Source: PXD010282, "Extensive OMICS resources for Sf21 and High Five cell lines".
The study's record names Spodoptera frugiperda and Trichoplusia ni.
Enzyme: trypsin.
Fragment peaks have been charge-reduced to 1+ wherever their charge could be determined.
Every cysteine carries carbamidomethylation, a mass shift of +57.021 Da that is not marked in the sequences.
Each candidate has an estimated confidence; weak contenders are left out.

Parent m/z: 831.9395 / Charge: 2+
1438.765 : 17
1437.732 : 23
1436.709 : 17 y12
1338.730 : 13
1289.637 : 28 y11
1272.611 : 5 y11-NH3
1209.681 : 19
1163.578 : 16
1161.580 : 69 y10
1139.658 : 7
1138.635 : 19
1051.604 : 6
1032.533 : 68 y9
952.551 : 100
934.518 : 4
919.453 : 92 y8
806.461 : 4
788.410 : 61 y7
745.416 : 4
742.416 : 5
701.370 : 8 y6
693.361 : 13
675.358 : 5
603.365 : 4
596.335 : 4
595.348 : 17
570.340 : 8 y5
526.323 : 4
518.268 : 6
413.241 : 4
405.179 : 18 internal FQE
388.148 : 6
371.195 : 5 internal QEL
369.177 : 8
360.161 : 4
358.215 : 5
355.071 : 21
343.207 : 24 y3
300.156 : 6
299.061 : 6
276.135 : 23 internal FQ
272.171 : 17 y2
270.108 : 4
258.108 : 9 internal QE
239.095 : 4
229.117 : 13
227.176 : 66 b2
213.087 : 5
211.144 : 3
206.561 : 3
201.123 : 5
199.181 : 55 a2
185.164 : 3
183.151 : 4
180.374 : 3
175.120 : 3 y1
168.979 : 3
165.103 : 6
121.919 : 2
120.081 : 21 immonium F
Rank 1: LLFQELMSMNIAPR
How sure: near certain
Modified residues: none | Elemental formula: C74H123N19O20S2 | Calculated mass: 1661.8633 Da | Intensity explained: 59% | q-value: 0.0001 | Measured neutral mass: 1661.864 Da